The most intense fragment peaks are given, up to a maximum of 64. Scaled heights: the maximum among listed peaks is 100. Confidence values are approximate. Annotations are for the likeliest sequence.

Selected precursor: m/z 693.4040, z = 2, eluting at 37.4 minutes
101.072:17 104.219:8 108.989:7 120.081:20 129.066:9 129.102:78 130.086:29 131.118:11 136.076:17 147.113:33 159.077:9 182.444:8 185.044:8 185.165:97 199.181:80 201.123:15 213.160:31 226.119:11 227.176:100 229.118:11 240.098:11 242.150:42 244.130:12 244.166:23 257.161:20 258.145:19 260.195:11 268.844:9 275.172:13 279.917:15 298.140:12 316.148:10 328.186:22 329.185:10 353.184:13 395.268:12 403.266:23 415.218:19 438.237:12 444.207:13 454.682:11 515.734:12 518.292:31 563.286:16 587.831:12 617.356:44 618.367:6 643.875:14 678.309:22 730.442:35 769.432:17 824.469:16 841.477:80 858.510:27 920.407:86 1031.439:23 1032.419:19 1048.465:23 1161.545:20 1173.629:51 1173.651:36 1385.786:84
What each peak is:
147.113 y1
275.172 y2
403.266 y3
518.292 y4
617.356 y5
730.442 y6
858.510 y7
1173.651 y10
643.875 y11++
213.160 b2
328.186 b3
415.218 b4
769.432 b7
129.102 y1-H2O
130.086 y1-NH3
257.161 y2-H2O
258.145 y2-NH3
841.477 y7-NH3
185.165 a2
298.140 internal-LDS-H2O
316.148 internal-LDS
329.185 internal-SLQ
444.207 internal-DSLQ
101.072 immonium Q
Interpretation: VLDSLQLVDKQK (prob. 99%)
Mods: none; Monoisotopic mass: 1384.7926 Da; Share of listed intensity explained: 46%; Backbone bonds with an ion: 11 of 11; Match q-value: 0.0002; Protein: Thioredoxin peroxidase (PRX1, Q5A5A0); Position in protein: 184-195; Taxon: Candida albicans; Neutral mass: 1384.793 Da

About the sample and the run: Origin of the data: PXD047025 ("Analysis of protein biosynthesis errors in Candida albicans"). This one is from Candida albicans. Sample conditions: strain: T0; genotype: wild type; material: cells; medium: YPD; time: exponential phase (OD 1.0-1.5). The protease here was trypsin. The peptides were measured on Q Exactive.